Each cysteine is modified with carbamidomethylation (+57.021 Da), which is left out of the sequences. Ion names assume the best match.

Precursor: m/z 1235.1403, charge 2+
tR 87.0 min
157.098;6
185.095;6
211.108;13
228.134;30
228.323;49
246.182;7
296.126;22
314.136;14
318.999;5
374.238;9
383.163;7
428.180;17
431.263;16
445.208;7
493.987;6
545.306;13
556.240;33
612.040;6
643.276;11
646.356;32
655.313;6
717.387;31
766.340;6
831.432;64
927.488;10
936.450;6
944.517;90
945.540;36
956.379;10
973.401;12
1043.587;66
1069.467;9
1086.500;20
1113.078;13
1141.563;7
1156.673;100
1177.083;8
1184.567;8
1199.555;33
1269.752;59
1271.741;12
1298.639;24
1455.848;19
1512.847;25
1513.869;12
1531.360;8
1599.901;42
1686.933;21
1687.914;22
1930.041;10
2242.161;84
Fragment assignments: [(246.182, "y(2)"), (374.238, "y(4)"), (431.263, "y(5)"), (545.306, "y(6)"), (646.356, "y(7)"), (717.387, "y(8)"), (831.432, "y(9)"), (944.517, "y(10)"), (1043.587, "y(11)"), (1156.673, "y(12)"), (1269.752, "y(13)"), (1455.848, "y(14)"), (1512.847, "y(15)"), (1599.901, "y(16)"), (1686.933, "y(17)"), (2242.161, "y(22)"), (228.134, "b(2)"), (655.313, "b(6)"), (927.488, "y(10)-NH3"), (1113.078, "y(22)-NH3^2+"), (1177.083, "y(23)-NH3^2+"), (211.108, "b(2)-NH3"), (766.340, "b(7)-NH3"), (157.098, "int. PS-CO"), (185.095, "int. PS"), (296.126, "int. PSE-H2O"), (314.136, "int. PSE"), (428.180, "int. PSEN"), (556.240, "int. PSENQ")]
Interpretation: VQPSENQSSGWILVLNATNGGAVK
P(correct): 99%
Alternatives: -
PTMs: none; Calculated mass: 2468.2660 Da; Precursor mass error: +0.0 ppm; Backbone bonds with an ion: 17 of 23; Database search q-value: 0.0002; Observed mass: 2468.266 Da; Order taken from the database: V1-Q2, P3-N6, G21-A22, V23-K24

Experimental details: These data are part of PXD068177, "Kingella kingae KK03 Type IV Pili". The sample derives from Kingella kingae PYKK081. Recorded for this sample: strain: KK03; genotype: wild type; material: purified type IV pili; medium: chocolate agar. The protease here was trypsin. These spectra were measured on Orbitrap Exploris 480.